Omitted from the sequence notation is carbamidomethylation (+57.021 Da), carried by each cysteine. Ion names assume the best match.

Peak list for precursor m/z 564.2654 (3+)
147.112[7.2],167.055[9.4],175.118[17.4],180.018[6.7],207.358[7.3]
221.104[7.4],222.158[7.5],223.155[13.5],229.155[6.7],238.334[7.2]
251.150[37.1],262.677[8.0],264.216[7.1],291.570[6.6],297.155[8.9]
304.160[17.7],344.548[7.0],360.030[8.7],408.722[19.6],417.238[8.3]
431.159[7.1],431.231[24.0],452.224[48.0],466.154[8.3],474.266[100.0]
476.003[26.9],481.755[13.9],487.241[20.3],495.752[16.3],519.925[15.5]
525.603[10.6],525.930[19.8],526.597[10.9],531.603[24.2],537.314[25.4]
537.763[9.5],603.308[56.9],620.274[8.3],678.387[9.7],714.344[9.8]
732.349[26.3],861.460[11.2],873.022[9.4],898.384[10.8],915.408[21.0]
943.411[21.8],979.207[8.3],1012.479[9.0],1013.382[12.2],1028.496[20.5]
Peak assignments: 175.118 = y1 | 223.155 = a2 | 251.150 = b2 | 304.160 = y2 | 431.231 = b8-98^2+ | 452.224 = b4 | 474.266 = y4 | 495.752 = b9-98^2+ | 531.603 = prec-98^3+ | 603.308 = y5 | 678.387 = b6 | 714.344 = y6-18 | 732.349 = y6 | 861.460 = b8-98 | 915.408 = y8-98 | 1013.382 = y8 | 1028.496 = y9-98
Putative IDs: {"HLSNILS(+79.97)NEEGIER": "99%"}
Mods: phosphorylation on S7
Monoisotopic mass: 1689.7723 Da
Share of listed intensity explained: 56%
Observed mass: 1689.774 Da
Residues the ladder does not order: H1-L2, S3-N4, S7-N8, G11-I12

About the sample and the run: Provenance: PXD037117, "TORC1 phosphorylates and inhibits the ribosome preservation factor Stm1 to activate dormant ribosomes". Organisms in this study: Saccharomyces cerevisiae and Homo sapiens. Experimental condition: extract: phosphopeptides (Fe(III)-IMAC enrichment). The instrument was Orbitrap Fusion Lumos.